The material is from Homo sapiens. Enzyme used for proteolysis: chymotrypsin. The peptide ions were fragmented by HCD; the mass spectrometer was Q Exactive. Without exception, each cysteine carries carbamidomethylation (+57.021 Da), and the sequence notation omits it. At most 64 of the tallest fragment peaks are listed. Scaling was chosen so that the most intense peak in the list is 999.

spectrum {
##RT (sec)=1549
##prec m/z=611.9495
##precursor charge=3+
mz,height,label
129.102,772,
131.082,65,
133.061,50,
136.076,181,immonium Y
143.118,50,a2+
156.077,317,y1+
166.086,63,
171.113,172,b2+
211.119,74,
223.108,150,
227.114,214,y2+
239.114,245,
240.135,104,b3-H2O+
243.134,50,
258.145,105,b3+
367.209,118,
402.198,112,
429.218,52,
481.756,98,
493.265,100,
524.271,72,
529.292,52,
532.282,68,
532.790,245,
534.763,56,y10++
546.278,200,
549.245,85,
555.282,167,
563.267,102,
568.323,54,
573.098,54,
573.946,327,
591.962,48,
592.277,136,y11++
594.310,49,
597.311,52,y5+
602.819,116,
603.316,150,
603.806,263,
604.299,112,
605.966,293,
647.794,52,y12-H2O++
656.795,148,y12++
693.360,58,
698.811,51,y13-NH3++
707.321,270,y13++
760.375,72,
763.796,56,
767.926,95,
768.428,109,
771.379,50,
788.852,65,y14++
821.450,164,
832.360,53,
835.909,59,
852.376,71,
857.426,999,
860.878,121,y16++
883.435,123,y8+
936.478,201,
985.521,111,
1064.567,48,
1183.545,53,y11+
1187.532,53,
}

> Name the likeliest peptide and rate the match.
- LGSYTEDNASQARVDAH, 0.99